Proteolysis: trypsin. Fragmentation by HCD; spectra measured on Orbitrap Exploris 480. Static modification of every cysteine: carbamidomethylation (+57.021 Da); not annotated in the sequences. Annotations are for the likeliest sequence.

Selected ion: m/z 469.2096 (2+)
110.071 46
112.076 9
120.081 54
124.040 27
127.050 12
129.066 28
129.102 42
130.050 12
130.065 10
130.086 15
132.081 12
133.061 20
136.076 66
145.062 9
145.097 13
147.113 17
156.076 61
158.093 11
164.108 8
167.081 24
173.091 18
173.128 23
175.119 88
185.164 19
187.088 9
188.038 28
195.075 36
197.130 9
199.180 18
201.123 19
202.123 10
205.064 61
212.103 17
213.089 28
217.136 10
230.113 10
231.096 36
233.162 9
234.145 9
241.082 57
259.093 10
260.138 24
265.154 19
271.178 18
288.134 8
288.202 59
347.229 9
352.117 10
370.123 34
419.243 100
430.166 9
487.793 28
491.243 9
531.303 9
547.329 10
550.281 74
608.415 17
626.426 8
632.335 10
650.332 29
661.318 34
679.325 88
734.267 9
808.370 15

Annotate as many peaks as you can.
175.119 y1 | 288.202 y2 | 419.243 y3 | 550.281 y4 | 679.325 y5 | 808.370 y6 | 259.093 b2 | 158.093 y1-NH3 | 271.178 y2-NH3 | 661.318 y5-H2O | 241.082 b2-H2O | 370.123 b3-H2O | 231.096 a2

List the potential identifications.
EEEMMIR (prob. 0.99)